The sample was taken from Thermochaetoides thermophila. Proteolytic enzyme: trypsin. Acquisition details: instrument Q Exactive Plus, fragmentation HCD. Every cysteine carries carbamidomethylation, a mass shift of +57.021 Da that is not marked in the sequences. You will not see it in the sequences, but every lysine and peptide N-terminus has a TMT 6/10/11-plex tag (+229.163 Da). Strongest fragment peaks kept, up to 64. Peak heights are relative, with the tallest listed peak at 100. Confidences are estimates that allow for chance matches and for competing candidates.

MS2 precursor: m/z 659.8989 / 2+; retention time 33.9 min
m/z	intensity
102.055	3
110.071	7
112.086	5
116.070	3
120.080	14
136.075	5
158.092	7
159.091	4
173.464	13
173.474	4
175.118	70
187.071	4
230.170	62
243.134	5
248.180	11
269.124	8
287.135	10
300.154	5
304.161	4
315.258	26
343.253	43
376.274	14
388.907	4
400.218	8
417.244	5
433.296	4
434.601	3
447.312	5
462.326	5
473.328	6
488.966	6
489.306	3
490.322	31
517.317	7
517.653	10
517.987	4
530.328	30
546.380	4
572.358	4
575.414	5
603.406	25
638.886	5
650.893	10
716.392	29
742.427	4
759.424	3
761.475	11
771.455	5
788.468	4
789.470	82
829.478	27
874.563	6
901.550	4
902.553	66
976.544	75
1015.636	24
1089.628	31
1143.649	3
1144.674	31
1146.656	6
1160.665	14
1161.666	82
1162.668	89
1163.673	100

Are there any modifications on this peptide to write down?
No modification to report.

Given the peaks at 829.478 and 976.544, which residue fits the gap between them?
The residue mass of phenylalanine (F) is 147.068, which matches the gap of 147.066.

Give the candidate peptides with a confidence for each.
LFIGELLER
ID confidence: near certain, 99%
Competing matches: none found

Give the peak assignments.
789.470 -> b_5, 976.544 -> y_8, 175.118 -> y_1, 902.553 -> b_6, 230.170 -> intact tag, 343.253 -> b_1, 490.322 -> b_2, 1144.674 -> b_8, 530.328 -> y_4, 716.392 -> y_6, 829.478 -> y_7, 315.258 -> a_1, 603.406 -> b_3, 1015.636 -> b_7, 120.080 -> immonium F, 761.475 -> a_5, 287.135 -> y_2-NH3, 650.893 -> p-H2O(2+), 400.218 -> y_3-NH3, 158.092 -> y_1-NH3, 874.563 -> a_6, 771.455 -> b_5-H2O, 243.134 -> internal-EL, 575.414 -> a_3, 112.086 -> immonium R-NH3, 417.244 -> y_3, 300.154 -> internal-IGE, 462.326 -> a_2, 187.071 -> internal-GE, 304.161 -> y_2, 102.055 -> immonium E